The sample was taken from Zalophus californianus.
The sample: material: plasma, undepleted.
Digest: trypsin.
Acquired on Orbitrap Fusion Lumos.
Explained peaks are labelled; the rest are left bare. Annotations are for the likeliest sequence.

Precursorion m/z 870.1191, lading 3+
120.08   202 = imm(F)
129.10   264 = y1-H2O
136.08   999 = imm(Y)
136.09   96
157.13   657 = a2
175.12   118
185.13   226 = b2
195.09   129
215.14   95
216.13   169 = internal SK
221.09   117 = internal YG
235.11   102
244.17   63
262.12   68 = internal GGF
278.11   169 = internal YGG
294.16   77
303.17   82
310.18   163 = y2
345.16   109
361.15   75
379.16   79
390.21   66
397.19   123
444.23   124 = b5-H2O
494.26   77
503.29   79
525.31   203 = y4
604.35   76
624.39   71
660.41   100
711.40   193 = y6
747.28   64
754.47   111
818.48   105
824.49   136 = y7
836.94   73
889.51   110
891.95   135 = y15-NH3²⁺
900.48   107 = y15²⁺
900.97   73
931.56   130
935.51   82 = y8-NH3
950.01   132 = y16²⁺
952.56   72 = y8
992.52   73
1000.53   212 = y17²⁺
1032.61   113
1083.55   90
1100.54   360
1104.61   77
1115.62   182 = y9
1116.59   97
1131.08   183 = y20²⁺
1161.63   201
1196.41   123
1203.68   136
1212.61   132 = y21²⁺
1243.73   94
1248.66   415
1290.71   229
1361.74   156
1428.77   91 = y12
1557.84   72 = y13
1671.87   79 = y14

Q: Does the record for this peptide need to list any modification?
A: No modifications to list.

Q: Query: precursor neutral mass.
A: It is 2607.335 Da, since (m/z − 1.00728) × 3 gives that value.

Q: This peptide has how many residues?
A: 23 amino acid residues.

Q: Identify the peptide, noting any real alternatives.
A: ALYGGFTVQNEANKYQLSVSKYK (99%)